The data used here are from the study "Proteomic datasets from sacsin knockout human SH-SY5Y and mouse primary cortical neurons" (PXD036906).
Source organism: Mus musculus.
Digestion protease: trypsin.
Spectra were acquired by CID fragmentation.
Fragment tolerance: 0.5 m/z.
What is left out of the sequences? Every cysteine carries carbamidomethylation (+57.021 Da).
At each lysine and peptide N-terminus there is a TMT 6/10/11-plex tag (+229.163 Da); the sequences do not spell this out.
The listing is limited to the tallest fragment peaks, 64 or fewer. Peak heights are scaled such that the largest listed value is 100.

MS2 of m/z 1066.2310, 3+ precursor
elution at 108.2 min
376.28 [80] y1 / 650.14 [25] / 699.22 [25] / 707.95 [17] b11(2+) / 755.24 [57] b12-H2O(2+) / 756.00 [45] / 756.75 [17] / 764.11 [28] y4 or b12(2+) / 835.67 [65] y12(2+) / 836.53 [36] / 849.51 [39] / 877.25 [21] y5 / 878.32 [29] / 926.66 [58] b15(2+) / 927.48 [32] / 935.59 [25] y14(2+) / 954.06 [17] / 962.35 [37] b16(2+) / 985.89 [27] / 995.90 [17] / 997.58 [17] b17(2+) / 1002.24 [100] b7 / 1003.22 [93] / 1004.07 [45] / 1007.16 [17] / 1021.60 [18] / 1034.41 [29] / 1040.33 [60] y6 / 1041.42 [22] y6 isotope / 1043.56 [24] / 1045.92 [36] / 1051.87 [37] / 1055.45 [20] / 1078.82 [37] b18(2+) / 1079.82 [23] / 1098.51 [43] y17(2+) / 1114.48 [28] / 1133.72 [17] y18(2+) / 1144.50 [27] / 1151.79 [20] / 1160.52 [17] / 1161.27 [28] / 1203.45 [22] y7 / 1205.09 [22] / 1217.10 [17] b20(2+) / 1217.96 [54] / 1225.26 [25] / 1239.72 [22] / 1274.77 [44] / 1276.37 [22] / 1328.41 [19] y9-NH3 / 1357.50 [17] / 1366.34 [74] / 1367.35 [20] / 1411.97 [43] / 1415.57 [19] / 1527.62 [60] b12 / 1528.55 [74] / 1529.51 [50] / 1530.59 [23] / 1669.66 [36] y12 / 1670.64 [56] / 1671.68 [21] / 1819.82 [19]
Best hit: LQCTQAAPLDSIPNLAAYYIDCIK
Probability: 0.90
Precursor mass error: -0.1 ppm | Intensity explained: 38% | Source protein: Fatty acid synthase (Fasn, P19096) | Location: 2264-2287 | Cleavage: one end was not made by the enzyme